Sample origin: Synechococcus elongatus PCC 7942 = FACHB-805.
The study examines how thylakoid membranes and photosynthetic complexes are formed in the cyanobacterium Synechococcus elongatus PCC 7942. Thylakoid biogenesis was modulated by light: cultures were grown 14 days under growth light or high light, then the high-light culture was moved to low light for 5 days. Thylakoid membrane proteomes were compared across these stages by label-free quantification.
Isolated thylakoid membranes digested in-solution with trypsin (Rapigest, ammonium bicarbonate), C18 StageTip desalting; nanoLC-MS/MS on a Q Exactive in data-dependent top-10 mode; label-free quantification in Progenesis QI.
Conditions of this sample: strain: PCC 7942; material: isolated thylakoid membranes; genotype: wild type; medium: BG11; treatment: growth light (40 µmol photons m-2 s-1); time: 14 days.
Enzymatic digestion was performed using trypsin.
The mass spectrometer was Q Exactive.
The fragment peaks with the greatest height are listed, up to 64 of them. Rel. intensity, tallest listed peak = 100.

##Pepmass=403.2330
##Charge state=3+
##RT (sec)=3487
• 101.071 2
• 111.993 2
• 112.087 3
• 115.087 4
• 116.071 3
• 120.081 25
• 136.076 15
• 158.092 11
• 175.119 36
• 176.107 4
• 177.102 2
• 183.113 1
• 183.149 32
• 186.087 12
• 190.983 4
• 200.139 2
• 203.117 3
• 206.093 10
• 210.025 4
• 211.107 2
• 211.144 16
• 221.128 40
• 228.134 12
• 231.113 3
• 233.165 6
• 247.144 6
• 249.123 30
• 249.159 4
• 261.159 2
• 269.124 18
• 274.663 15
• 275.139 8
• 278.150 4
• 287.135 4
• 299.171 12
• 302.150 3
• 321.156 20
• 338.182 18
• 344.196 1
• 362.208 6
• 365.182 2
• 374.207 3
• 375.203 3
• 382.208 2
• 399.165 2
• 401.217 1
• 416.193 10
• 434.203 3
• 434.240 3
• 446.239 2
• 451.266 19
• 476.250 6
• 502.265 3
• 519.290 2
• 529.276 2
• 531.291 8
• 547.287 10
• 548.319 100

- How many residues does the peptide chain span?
  10 amino acid residues.

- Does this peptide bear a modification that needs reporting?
  No reportable modification.

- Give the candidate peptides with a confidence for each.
  #1 TFINALPIYR, 0.99

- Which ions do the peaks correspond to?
  - R-NH3 immonium, 112.087
- F immonium, 120.081
- Y immonium, 136.076
- y1-NH3, 158.092
- y1, 175.119
- int LP-CO, 183.149
- int NA, 186.087
- int IN-CO, 200.139
- int LP, 211.144
- a2, 221.128
- int IN, 228.134
- b2-H2O, 231.113
- int FI-CO, 233.165
- b2, 249.123
- int FI, 261.159
- y4^2+, 274.663
- int INA, 299.171
- y2-NH3, 321.156
- y2, 338.182
- b3-H2O, 344.196
- b3, 362.208
- int PIY, 374.207
- int FIN, 375.203
- y3-NH3, 434.240
- int FINA, 446.239
- y3, 451.266
- b4, 476.250
- a5, 519.290
- b5-H2O, 529.276
- y4-NH3, 531.291
- b5, 547.287
- y4, 548.319

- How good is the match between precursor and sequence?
  Calculated m/z: 403.2326; error: +0.9 ppm.

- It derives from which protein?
  Photosystem I reaction center subunit XI (psaL, P95822), residues 29 to 38 (not unique: other genes encoding it, 1).